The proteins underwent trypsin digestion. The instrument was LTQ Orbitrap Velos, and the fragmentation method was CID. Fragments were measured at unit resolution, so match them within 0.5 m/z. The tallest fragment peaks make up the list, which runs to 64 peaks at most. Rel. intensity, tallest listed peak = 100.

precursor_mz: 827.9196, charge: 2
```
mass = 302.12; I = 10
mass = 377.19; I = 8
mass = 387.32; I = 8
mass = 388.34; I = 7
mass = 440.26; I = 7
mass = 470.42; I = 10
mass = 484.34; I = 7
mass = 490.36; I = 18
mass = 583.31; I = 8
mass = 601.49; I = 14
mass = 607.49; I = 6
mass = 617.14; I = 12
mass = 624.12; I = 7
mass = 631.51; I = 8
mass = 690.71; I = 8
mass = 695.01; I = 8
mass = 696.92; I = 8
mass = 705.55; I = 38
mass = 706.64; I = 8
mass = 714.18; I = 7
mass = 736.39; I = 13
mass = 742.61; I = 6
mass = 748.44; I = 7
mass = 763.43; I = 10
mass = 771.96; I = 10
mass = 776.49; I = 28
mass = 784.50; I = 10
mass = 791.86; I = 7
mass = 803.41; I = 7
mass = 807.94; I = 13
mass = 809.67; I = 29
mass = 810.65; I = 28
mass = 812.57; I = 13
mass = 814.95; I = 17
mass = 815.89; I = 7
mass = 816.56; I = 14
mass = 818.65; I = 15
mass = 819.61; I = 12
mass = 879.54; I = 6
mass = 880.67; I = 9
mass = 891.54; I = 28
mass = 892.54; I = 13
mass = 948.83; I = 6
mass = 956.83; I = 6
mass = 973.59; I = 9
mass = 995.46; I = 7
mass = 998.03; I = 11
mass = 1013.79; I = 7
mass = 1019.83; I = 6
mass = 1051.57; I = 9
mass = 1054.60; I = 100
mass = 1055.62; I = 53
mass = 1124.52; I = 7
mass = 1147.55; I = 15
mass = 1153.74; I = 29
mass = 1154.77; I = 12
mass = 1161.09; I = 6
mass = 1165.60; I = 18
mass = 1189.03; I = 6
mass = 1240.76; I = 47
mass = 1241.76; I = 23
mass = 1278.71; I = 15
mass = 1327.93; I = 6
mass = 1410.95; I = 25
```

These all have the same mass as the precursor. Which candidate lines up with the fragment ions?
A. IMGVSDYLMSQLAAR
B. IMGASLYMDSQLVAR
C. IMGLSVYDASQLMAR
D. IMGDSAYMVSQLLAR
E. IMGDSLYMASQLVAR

Answer: C, IMGLSVYDASQLMAR.

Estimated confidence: 0.99
Peak identities:
ion	m/z
b3	302.12
y3	377.19
a4	387.32
b5-H2O	484.34
y4	490.36
b6	601.49
y6	705.55
y6 isotope	706.64
y7	776.49
b8	879.54
y8	891.54
y8 isotope	892.54
y9	1054.60
y9 isotope	1055.62
b11-H2O	1147.55
y10	1153.74
y10 isotope	1154.77
b11	1165.60
y11	1240.76
y11 isotope	1241.76
b12	1278.71
y13	1410.95